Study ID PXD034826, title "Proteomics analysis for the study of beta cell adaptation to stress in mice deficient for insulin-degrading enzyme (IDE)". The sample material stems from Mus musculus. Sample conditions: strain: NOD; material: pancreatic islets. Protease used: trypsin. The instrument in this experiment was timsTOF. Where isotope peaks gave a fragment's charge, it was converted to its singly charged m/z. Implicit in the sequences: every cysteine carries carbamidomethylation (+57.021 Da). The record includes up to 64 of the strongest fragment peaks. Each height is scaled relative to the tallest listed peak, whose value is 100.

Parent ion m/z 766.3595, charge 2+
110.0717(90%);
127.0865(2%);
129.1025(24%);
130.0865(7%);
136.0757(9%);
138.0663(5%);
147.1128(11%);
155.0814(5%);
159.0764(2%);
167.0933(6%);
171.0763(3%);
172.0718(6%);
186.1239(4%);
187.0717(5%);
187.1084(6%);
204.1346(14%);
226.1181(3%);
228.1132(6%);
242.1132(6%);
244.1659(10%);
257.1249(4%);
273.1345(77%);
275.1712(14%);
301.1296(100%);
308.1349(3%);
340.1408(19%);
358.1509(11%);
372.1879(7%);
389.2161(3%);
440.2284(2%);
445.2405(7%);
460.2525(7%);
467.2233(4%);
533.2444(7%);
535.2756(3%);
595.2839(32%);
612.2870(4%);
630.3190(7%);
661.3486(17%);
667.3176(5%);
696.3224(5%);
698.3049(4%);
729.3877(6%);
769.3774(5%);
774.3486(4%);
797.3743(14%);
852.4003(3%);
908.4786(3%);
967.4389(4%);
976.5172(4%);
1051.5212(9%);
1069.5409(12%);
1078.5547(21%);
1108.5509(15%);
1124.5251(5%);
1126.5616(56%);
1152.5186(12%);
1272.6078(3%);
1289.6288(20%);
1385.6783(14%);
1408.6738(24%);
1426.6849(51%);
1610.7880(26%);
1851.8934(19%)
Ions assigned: none
Peptide call: no peptide assigned
Precursor neutral mass: 1530.704 Da